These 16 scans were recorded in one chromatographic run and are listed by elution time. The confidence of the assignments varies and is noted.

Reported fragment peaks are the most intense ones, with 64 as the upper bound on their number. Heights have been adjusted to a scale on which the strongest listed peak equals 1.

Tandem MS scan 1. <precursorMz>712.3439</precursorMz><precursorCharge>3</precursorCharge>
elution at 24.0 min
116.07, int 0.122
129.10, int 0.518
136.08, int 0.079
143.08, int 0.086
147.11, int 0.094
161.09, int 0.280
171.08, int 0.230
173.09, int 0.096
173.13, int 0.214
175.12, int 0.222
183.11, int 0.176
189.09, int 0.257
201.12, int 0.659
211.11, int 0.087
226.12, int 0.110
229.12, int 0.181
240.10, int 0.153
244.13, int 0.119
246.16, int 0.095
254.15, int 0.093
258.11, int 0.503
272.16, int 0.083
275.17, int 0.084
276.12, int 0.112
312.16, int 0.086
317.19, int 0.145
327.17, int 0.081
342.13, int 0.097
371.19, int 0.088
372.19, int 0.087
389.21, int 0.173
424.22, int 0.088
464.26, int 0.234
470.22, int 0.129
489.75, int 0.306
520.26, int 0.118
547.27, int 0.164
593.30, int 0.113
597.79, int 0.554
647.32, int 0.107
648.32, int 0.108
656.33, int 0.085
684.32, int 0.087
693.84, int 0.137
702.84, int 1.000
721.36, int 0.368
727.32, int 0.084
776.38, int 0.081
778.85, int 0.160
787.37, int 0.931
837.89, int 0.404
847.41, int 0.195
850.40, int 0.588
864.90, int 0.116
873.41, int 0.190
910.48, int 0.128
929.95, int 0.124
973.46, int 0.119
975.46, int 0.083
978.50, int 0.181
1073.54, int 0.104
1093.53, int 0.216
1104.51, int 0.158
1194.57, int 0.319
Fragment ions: y1-H2O+ (129.10), y1+ (147.11), b3++ (173.09), a2+ (189.09), b3-H2O+ (327.17), y8++ (424.22), b9-NH3++ (470.22), y6+ (648.32), y7+ (776.38), y8+ (847.41), y9+ (975.46), y10-H2O+ (1104.51)
Rank 1: SEKPLENGTGFQAQDISGQ(deam)K (unlikely); else SEKPLENGTGFQAQ(deam)DISGQK (unlikely)
Localization is not certain.

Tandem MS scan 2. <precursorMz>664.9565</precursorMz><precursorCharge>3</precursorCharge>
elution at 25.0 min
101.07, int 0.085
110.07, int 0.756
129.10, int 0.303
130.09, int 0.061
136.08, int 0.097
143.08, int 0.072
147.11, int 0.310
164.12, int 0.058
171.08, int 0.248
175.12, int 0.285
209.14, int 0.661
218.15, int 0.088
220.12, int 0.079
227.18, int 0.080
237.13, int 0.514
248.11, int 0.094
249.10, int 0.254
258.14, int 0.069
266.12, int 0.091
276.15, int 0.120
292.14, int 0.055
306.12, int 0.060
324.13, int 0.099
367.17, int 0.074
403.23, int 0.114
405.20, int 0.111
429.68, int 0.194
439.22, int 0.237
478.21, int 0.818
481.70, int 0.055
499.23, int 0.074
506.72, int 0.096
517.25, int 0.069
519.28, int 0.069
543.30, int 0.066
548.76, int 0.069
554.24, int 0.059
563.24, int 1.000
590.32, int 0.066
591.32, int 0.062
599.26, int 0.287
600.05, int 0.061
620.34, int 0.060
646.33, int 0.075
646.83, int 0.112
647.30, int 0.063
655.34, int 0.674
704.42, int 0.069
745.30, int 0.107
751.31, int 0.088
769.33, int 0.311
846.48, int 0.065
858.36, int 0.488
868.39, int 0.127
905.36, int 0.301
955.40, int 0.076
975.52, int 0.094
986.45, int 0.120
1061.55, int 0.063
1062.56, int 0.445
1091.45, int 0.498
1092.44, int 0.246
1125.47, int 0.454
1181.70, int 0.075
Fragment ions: Imm-H (110.07), int P(ox)G-CO (143.08), int P(ox)G (171.08), y1+ (175.12), int GHA (266.12), b3-H2O+ (306.12), b3+ (324.13), y7++ (429.68), y8++ (478.21), y9++ (506.72), y10-H2O++ (554.24), y10++ (563.24), b6+ (599.26), y6+ (745.30), b8-H2O+ (751.31), b8+ (769.33), y7+ (858.36), b9+ (868.39), y8+ (955.40), y10+ (1125.47)
Rank 1: EGHAGFP(ox)GVP(ox)GPP(ox)GHSC(cam)ER (likely)

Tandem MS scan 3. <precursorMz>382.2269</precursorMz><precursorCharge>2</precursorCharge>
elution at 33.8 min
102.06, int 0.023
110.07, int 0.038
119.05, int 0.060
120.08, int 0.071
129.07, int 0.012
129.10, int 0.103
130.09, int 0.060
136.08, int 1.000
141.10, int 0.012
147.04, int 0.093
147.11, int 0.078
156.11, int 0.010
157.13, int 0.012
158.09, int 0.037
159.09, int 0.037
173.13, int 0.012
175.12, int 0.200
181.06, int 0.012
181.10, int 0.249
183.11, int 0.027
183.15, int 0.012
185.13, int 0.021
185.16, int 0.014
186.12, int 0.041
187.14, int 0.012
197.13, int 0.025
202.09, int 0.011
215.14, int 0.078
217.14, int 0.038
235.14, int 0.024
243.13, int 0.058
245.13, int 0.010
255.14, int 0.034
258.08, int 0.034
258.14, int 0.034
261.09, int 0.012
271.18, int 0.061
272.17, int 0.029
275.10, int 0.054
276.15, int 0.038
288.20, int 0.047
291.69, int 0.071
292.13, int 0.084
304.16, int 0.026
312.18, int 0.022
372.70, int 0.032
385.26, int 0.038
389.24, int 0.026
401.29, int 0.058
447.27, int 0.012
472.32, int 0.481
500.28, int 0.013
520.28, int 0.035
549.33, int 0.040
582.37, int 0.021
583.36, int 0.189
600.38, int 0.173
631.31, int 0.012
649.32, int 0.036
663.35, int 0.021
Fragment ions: int GA (129.07), Imm-Y (136.08), int AL-CO (157.13), y1-NH3+ (158.09), y1+ (175.12), int AL (185.13), y2-NH3+ (271.18), y2+ (288.20), b3+ (292.13), y3+ (401.29), y4+ (472.32), y6-NH3+ (583.36), y6+ (600.38)
Rank 1: YGAALLR (possible); else YGAALIR (possible)
The I/L forms fit the peaks equally well.

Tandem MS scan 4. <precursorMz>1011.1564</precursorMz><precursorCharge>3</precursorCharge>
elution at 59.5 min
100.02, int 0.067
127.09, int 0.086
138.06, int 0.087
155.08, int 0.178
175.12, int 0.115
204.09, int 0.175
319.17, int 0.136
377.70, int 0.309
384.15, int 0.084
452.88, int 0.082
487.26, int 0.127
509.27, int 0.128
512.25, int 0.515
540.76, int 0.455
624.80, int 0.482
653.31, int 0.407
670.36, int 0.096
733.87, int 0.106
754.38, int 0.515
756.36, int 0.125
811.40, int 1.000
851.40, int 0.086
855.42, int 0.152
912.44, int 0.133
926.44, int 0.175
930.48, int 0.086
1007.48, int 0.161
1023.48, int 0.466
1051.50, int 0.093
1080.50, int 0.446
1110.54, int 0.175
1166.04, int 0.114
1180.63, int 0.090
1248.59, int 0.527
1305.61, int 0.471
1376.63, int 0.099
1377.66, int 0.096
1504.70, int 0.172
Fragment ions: y1+ (175.12), y3+ (319.17), b8++ (512.25), b9++ (540.76), y18++ (926.44), b8+ (1023.48), b9+ (1080.50), b26-NH3++ (1376.63)
Rank 1: MAFLRSMWGVLSALGRSGAELC(cam)TGC(cam)GSR selected as M+1 (possible)

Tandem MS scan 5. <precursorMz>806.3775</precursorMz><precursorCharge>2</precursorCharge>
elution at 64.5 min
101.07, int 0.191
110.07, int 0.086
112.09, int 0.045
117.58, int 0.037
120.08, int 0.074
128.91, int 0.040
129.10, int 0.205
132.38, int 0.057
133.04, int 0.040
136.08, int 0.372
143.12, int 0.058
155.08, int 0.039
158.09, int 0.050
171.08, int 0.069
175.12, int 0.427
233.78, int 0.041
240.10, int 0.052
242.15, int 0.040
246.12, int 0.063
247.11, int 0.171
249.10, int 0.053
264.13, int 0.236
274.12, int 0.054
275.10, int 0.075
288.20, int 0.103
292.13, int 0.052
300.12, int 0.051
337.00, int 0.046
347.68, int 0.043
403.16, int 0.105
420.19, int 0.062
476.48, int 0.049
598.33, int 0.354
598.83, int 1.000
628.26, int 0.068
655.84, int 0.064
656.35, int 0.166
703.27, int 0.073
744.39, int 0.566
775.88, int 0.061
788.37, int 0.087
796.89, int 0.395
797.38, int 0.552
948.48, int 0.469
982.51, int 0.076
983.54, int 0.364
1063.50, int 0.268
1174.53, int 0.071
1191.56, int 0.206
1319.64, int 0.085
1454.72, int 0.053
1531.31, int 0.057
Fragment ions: a1+ (101.07), Imm-R-NH3 (112.09), Imm-F (120.08), Imm-Y (136.08), y1-NH3+ (158.09), y1+ (175.12), a2+ (264.13), b2-H2O+ (274.12), b2-NH3+ (275.10), y2+ (288.20), b2+ (292.13), b3-NH3+ (403.16), b3+ (420.19), b6-NH3+ (703.27), y6+ (744.39), y8+ (948.48), y9+ (1063.50), y10-NH3+ (1174.53), y10+ (1191.56), y11+ (1319.64)
Rank 1: QYQQDGFPETELR selected as M+1 (confident)
Intensity explained: 44% | Organism: Homo sapiens

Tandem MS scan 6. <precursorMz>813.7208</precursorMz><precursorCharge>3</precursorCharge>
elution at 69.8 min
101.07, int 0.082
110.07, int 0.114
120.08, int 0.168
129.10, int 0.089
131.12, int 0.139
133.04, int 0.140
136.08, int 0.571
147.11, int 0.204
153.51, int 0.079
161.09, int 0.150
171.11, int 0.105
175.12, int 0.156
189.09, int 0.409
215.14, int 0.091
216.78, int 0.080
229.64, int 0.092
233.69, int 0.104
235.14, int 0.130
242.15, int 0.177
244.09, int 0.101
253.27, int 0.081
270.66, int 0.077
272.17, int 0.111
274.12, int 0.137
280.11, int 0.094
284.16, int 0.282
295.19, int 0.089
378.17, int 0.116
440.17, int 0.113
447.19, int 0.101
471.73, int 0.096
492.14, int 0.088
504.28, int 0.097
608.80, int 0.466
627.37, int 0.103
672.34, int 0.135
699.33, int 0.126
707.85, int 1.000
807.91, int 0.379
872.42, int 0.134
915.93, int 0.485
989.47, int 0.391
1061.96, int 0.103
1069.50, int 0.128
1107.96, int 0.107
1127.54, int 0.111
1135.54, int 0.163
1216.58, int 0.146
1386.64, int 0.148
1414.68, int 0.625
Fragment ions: Imm-Q (101.07), Imm-F (120.08), y1-H2O+ (129.10), Imm-C(cam) (133.04), y1+ (147.11), a2+ (161.09), b2+ (189.09), int LC(cam) (274.12), b3-H2O+ (284.16), y4+ (504.28), y10++ (608.80), y12-NH3++ (699.33), y12++ (707.85), y14++ (807.91), y15++ (872.42), y16++ (915.93), y17++ (989.47), y18++ (1069.50), y10+ (1216.58), y12+ (1414.68)
Rank 1: TSLC(cam)FSESIPTPSNREETQQK (confident)
Mass error: +0.9 ppm | Intensity explained: 60% | Organism: Homo sapiens

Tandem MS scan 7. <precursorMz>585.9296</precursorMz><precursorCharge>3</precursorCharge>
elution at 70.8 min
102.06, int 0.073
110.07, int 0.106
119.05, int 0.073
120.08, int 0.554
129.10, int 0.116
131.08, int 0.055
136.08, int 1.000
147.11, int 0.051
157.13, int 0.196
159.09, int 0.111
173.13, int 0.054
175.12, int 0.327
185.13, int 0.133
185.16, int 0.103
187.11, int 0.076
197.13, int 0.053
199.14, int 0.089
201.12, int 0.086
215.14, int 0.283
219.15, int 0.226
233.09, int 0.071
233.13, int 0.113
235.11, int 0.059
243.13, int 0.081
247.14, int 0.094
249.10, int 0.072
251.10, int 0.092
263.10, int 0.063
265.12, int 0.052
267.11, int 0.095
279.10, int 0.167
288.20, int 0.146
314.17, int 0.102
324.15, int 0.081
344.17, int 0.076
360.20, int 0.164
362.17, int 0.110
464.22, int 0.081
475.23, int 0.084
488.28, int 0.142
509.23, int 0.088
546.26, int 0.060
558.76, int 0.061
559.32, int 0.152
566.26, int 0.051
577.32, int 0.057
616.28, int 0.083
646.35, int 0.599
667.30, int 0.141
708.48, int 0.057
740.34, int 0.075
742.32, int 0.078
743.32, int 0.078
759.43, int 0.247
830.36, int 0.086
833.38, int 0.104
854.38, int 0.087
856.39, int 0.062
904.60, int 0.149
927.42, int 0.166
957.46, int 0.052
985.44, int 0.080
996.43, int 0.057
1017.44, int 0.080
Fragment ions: Imm-H (110.07), Imm-F (120.08), Imm-Y (136.08), y1+ (175.12), a2+ (251.10), y5-NH3++ (265.12), b2+ (279.10), int VDV (314.17), y3+ (360.20), int DFV (362.17), y4+ (475.23), y9++ (509.23), y5+ (546.26), y10++ (558.76), y11++ (616.28), y7+ (740.34), y8+ (854.38), y9+ (1017.44)
Rank 1: YDFVDVYNGHAN(deam)GQR (confident)
Mass error: +1.2 ppm | Intensity explained: 39% | Organism: Homo sapiens

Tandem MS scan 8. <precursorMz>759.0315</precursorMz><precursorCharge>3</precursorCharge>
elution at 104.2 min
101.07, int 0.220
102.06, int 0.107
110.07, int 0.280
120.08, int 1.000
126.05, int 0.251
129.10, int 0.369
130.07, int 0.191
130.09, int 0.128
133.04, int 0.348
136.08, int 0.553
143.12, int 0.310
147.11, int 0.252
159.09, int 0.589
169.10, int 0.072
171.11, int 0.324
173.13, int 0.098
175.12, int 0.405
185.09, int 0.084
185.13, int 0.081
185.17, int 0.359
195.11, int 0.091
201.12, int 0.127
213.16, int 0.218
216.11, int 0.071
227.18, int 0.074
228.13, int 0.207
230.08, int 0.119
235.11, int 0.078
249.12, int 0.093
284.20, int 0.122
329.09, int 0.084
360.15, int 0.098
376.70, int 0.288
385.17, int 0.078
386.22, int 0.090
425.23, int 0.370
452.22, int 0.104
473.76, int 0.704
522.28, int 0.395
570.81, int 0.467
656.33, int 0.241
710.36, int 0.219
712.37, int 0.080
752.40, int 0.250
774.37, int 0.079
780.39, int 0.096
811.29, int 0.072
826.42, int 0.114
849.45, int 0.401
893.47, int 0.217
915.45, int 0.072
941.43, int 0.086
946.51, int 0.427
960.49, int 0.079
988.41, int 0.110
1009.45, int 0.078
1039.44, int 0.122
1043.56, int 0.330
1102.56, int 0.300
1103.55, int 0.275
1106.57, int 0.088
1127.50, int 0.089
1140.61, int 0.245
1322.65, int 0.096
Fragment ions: a1+ (102.06), Imm-F (120.08), Imm-C(cam) (133.04), y1+ (175.12), b3-H2O+ (329.09), y8++ (376.70), int PADT (385.17), y9++ (425.23), y10++ (473.76), y11++ (522.28), y12++ (570.81), y8+ (752.40), y9+ (849.45), y10+ (946.51), y11+ (1043.56), y12+ (1140.61)
Rank 1: EGC(cam)PADTSVAFPPPPPPSPGAAR (probable)
Mass error: -0.5 ppm | Intensity explained: 42% | Organism: Homo sapiens

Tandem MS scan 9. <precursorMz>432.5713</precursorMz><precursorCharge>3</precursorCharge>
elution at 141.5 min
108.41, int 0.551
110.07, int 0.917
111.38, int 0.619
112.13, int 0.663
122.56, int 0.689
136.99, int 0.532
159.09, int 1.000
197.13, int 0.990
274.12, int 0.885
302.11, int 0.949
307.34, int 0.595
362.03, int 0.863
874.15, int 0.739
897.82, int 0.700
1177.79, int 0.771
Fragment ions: no assignments
Rank 1: none found

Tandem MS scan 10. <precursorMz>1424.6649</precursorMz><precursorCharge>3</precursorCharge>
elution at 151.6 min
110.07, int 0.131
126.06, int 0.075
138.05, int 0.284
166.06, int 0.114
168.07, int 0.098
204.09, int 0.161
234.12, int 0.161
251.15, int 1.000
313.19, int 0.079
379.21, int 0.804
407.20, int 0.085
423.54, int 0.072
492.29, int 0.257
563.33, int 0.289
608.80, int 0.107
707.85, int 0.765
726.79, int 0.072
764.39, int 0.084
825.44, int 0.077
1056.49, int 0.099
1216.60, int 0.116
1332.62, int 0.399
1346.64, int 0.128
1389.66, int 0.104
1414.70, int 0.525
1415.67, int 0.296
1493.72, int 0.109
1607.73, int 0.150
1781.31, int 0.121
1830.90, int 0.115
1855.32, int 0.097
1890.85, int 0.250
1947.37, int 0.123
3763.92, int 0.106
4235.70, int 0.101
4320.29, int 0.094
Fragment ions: Imm-H (110.07), b2+ (251.15), int QLA (313.19), b3+ (379.21), b4+ (492.29), b5+ (563.33), y10++ (608.80), y12++ (707.85), y13++ (764.39), b7+ (825.44), y10+ (1216.60), y23++ (1332.62), b11+ (1346.64), y12+ (1414.70), b12+ (1493.72), y16+ (1830.90), y31++ (1855.32), y32++ (1890.85), y33++ (1947.37)
Rank 1: LHQLAFDTYQEFN(deam)PQTSLC(cam)FSESIPTPSNREETQQK (possible); else LHQLAFDTYQEFNPQTSLC(cam)FSESIPTPSNREETQQK selected as M+1 (unlikely)
Either deamidation, or the instrument picked a heavier isotope.

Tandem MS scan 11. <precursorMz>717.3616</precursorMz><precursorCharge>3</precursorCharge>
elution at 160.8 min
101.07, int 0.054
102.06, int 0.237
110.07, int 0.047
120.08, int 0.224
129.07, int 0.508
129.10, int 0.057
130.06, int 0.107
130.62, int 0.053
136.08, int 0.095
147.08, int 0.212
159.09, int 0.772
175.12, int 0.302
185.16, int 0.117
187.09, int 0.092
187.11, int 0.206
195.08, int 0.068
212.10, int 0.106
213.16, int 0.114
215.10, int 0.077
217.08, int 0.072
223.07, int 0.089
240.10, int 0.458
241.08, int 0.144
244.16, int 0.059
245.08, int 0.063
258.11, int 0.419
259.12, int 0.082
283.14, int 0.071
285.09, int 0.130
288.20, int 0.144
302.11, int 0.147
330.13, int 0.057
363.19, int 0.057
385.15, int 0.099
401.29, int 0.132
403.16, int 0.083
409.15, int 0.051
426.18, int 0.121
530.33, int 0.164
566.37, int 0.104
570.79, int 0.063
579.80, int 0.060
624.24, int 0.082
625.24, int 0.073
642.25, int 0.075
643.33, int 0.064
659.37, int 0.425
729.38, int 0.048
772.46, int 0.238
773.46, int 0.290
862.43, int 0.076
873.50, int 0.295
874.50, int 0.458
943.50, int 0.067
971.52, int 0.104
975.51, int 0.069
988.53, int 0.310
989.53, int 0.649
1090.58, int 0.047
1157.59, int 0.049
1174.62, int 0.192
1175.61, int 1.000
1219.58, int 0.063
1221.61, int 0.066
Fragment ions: a1+ (101.07), Imm-E (102.06), Imm-W (159.09), y1+ (175.12), b2-H2O+ (240.10), b2-NH3+ (241.08), b2+ (258.11), y2+ (288.20), y3+ (401.29), y4+ (530.33), y7+ (975.51)
Rank 1: QEVEIRGC(cam)SLWC(cam)VELIR selected as M+3 (likely)

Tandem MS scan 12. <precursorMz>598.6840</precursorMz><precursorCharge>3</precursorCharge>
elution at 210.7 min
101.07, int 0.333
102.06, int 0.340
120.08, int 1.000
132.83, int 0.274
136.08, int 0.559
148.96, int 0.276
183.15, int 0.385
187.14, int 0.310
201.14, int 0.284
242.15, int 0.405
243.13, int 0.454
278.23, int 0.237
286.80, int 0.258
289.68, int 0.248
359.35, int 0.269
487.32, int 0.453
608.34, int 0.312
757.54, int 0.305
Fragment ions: no assignments
Rank 1: no reliable match

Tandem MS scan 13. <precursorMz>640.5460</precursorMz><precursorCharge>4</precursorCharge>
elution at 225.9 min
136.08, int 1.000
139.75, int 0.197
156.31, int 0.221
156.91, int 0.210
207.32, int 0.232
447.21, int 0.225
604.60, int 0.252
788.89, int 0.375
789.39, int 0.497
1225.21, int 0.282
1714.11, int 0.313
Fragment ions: no assignments
Rank 1: unidentified

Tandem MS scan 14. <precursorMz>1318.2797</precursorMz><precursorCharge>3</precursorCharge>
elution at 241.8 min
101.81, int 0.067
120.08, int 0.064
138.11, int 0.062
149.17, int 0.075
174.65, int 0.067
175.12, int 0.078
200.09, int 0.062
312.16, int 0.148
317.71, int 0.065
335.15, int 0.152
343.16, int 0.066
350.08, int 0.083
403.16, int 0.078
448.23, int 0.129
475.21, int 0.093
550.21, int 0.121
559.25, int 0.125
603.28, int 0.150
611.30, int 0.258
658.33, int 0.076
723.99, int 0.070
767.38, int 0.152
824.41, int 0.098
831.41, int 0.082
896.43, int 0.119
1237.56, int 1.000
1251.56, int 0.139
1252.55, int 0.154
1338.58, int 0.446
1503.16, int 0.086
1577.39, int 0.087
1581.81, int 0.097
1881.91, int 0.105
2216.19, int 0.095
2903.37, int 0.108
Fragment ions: Imm-F (120.08), y1+ (175.12), int PVD (312.16), y2+ (335.15), int IDN (343.16), b4-H2O+ (403.16), y3+ (448.23), b5+ (550.21), int PTGTMA (559.25), int PVDYQ (603.28), y4+ (611.30), y6+ (767.38), y7+ (896.43), y10+ (1237.56), b11+ (1251.56), y11+ (1338.58)
Rank 1: EGYAEPVDYQVPTGTMAIFSIDNLTPEDEGVYIC(cam)R selected as M+3 (probable)
Intensity explained: 66% | Organism: Homo sapiens

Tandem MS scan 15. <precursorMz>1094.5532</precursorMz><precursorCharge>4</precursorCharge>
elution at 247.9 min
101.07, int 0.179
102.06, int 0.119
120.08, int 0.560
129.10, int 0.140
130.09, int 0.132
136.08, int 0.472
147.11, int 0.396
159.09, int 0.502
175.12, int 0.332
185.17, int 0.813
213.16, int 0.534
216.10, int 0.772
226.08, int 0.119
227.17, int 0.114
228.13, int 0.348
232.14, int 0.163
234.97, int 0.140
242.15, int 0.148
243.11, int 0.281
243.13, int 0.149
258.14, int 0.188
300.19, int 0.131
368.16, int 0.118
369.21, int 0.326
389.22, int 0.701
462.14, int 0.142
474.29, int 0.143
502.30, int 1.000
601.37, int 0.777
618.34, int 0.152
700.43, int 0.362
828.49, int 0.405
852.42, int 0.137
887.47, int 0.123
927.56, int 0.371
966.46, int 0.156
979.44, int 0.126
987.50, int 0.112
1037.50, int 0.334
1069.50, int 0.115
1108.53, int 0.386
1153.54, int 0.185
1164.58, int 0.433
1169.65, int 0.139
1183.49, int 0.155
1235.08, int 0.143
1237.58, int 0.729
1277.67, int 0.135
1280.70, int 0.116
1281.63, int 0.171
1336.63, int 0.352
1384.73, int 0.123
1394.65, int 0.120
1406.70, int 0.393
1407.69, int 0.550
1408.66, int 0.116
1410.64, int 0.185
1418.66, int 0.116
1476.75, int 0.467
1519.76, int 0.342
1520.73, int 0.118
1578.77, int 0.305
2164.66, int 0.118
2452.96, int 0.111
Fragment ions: Imm-Q (101.07), Imm-E (102.06), Imm-F (120.08), y1-H2O+ (129.10), y1-NH3+ (130.09), Imm-Y (136.08), y1+ (147.11), Imm-W (159.09), a2+ (185.17), b2+ (213.16), int QS (216.10), int LL (227.17), int QV (228.13), int LQ (242.15), int QN (243.11), int EL (243.13), y2-NH3+ (258.14), b3+ (300.19), b4-H2O+ (369.21), y3+ (389.22), int C(cam)WD (462.14), y4+ (502.30), y5+ (601.37), y6+ (700.43), y7+ (828.49), y8+ (927.56), y10+ (1169.65), y11-NH3+ (1280.70), y21-NH3++ (1281.63)
Rank 1: LVSSVFELQQLVEGHQESYLLC(cam)WDQSQNQVQVVLNQK selected as M+2 (likely)

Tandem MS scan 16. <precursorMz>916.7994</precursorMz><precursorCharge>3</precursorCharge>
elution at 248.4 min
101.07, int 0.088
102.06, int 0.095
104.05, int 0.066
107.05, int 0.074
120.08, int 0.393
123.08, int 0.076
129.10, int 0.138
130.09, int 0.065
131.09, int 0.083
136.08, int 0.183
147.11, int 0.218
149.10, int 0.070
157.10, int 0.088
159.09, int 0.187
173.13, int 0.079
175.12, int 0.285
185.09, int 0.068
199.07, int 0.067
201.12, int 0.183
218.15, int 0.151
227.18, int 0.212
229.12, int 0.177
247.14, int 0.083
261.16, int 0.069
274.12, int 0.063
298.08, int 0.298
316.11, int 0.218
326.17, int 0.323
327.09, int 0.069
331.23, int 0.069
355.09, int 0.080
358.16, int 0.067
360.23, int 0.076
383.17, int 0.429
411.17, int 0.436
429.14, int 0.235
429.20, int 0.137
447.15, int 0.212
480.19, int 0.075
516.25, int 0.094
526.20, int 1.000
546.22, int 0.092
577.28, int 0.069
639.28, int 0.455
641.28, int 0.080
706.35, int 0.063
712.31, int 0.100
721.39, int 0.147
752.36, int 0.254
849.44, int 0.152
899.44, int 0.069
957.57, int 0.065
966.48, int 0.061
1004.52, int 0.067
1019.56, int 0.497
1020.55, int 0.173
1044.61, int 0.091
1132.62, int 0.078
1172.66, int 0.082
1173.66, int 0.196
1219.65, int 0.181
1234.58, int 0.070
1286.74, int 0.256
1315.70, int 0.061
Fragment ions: Imm-Q (101.07), Imm-E (102.06), Imm-F (120.08), y1-H2O+ (129.10), y1-NH3+ (130.09), y1+ (147.11), y2-NH3+ (201.12), y2+ (218.15), int LL (227.18), int ID (229.12), int FV (247.14), int LF (261.16), b3+ (298.08), int PID (326.17), y3+ (331.23), int LFV (360.23), a4+ (383.17), b4+ (411.17), b5+ (526.20), b6+ (639.28), y6+ (721.39), b7+ (752.36), y7+ (849.44), b8+ (899.44), y9+ (1019.56), y10+ (1132.62), y11+ (1219.65)
Rank 1: C(pyrocam)GPIDLLFVLDSSESIGLQNFEIAK (likely)

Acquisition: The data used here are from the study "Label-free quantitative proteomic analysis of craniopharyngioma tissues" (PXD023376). The biological material was derived from Homo sapiens. Recorded for this sample: material: tumor tissue; clinical group: adamantinomatous craniopharyngioma. The enzyme used for digestion was trypsin. How were the spectra acquired? On Q Exactive Plus, using HCD.